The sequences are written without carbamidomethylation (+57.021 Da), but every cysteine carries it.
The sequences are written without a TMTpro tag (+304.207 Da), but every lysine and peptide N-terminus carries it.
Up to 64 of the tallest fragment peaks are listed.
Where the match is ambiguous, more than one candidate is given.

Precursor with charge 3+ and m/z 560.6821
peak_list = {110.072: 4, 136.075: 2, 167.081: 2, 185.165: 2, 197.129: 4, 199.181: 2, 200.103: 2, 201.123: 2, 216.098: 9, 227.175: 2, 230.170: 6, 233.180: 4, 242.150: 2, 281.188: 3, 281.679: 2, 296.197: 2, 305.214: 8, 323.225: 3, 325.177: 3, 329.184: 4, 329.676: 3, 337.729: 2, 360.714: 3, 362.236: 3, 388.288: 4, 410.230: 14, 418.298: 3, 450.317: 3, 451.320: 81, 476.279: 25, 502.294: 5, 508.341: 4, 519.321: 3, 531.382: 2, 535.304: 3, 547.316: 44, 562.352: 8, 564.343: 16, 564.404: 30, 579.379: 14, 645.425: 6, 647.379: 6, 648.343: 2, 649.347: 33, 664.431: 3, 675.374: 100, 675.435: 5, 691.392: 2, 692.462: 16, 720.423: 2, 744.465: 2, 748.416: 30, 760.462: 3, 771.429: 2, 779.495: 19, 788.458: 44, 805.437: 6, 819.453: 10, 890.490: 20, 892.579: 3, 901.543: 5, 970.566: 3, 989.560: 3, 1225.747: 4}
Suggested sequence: GNAQLLSQIK
Estimated confidence: 99%
Precursor error: +1.1 ppm
Bond coverage: 9 of 9
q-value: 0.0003
Measured neutral mass: 1679.024 Da
Peak identities: 199.181 (int(LL-CO)); 200.103 (int(AQ)); 201.123 (int(LS)); 216.098 (int(SQ)); 227.175 (int(LL)); 242.150 (int(QL)); 305.214 (tag ion); 329.184 (int(LSQ)); 362.236 (b1); 451.320 (y1); 476.279 (b2); 519.321 (a3); 547.316 (b3); 564.404 (y2); 647.379 (a4); 675.374 (b4); 675.435 (y3-NH3); 692.462 (y3); 760.462 (a5); 771.429 (b5-NH3); 779.495 (y4); 788.458 (b5); 892.579 (y5); 901.543 (b6); 970.566 (b7-H2O)

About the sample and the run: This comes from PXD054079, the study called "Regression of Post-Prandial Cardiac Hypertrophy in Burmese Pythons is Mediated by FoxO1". Organism of origin: Python bivittatus. Sample details: material: heart ventricle tissue; mixed: pooled feeding timepoints (TMT multiplex). Proteins were subjected to digestion with trypsin. Data were collected on Q Exactive HF-X. Where isotope peaks gave a fragment's charge, it was converted to its singly charged m/z.